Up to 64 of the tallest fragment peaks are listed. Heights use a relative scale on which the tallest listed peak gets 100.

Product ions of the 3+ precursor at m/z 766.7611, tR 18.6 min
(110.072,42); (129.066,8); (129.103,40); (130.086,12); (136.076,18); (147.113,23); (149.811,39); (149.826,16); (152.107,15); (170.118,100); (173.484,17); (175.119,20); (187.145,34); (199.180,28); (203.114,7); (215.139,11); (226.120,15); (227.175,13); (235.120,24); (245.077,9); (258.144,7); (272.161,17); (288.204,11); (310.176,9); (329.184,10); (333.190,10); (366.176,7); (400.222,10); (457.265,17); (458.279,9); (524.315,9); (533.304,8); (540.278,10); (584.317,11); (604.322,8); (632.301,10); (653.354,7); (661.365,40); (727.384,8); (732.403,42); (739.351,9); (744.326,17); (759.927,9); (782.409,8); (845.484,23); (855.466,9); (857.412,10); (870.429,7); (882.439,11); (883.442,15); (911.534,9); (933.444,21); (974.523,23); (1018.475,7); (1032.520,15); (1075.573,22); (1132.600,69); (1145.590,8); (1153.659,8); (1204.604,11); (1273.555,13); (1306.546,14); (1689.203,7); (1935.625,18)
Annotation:
110.072,immonium H
129.103,y1-18
199.180,a2
147.113,y1
136.076,immonium Y
1032.520,y8
227.175,b2
130.086,y1-17
759.927,b12^2
1153.659,b9
1145.590,y9
727.384,b6
Peptide call: LIEHPHVLK[hydroxyisobutyryl]LHDVYENKK
Conf.: unlikely, 35%
Could also be: none in contention

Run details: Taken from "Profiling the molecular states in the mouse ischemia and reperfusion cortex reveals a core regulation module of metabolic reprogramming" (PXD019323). Material from Mus musculus was analysed. Digestion enzyme: trypsin. Spectra from Q Exactive Plus, fragmentation method HCD.